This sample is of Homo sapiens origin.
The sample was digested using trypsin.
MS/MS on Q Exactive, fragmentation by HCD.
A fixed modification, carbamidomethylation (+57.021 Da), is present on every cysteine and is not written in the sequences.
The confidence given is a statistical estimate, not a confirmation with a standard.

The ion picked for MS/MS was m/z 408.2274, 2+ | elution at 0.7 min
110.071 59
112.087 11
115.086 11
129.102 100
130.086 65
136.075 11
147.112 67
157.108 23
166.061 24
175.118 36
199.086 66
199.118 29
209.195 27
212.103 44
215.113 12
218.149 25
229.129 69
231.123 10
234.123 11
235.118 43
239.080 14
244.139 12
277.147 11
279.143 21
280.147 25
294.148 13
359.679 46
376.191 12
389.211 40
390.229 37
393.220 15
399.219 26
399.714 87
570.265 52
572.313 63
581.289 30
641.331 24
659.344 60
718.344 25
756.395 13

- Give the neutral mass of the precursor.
  Subtract 1.00728 from the m/z and multiply the result by 2: 814.440 Da.

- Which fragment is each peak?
  m/z 112.087: imm. R-NH3
m/z 157.108: y1-H2O+
m/z 175.118: y1+
m/z 215.113: y2-NH3+
m/z 229.129: y5-H2O++
m/z 244.139: b2+
m/z 376.191: y4+
m/z 399.219: parent-H2O++
m/z 399.714: parent-NH3++
m/z 572.313: y6+
m/z 641.331: b7+
m/z 659.344: y7+

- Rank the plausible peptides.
  RSPVSGGR
Assignment confidence: 0.95